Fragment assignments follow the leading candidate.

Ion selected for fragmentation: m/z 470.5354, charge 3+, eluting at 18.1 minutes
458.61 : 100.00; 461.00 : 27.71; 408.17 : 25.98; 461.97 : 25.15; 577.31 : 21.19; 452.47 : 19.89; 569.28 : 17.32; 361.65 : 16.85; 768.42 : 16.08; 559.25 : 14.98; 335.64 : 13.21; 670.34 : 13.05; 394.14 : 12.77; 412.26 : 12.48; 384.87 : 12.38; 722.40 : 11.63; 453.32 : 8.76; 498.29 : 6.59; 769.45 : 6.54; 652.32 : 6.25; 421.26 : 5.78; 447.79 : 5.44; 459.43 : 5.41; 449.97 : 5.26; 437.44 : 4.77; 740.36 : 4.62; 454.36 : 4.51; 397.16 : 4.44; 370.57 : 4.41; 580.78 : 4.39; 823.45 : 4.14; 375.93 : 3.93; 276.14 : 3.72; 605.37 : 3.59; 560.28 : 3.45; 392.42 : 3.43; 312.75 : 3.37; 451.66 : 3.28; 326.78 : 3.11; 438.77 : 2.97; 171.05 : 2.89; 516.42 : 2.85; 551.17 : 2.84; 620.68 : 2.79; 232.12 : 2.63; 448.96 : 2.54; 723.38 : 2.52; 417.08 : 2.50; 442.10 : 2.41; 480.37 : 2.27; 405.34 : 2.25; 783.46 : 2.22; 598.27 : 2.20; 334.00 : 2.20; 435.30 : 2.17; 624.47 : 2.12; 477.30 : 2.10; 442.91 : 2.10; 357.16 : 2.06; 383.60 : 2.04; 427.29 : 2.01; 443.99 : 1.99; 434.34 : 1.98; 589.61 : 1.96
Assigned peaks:
y5 577.31
y6 +Y 740.36
y7++ +T 421.26
b4 397.16
b5 +T 498.29
b6 +A 569.28
b7 +T 670.34
b7++ 335.64
y5-H2O 559.25
y6-H2O 722.40
y7-H2O++ 412.26
b7-H2O 652.32
b8-H2O++ 408.17
Proposed peptides:
1. HGSDTATYDTEGR 99%
Mods: none; Intensity explained: 30%; Cleavages seen: 5 of 12; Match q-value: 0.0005; Measured neutral mass: 1408.584 Da

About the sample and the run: The peptides result from digestion with trypsin. MS2 spectra: CID, acquired on LTQ Orbitrap Velos. Fragment masses are of low resolution, good to about 0.5 m/z.